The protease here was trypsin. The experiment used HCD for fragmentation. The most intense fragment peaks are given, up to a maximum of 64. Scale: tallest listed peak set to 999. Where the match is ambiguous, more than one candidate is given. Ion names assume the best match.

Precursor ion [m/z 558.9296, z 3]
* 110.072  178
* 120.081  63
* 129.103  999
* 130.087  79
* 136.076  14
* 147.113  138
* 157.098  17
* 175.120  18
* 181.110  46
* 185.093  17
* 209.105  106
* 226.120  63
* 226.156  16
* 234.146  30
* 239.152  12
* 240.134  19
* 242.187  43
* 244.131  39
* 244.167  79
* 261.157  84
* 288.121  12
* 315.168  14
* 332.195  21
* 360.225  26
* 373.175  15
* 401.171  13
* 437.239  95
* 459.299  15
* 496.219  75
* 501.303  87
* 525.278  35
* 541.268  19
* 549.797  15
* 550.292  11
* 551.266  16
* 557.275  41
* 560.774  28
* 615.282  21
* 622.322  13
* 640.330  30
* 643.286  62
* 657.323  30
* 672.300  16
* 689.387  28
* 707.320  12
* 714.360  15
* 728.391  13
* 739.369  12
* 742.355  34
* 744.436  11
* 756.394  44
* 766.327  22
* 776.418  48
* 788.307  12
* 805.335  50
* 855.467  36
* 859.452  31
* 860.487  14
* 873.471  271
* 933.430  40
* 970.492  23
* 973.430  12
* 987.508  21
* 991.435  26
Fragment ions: y1 at 147.113; y2 at 261.157; y3 at 332.195; y7 at 805.335; y8 at 933.430; b2 at 209.105; b5 at 496.219; b6 at 643.286; b7 at 742.355; b12++ at 672.300; y1-H2O at 129.103; y1-NH3 at 130.087; y2-NH3 at 244.131; y3-NH3 at 315.168; y7-NH3 at 788.307; a2 at 181.110; a7 at 714.360; TGE internal at 288.121; KDE internal at 373.175; imm(H) at 110.072; imm(F) at 120.081
Plausible peptides: {"HATGEFVKDENDANK": "99%"}
Modifications: none; Chemical formula: C70H107N21O27; Calculated mass: 1673.7645 Da; Mass error: +1.5 ppm; Bonds covered: 8 of 14; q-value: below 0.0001
Probable co-eluting peptide: KQDEGVVVNK [z=2] - y3 at 360.225; b6 at 657.323; b7 at 756.394; y8 at 859.452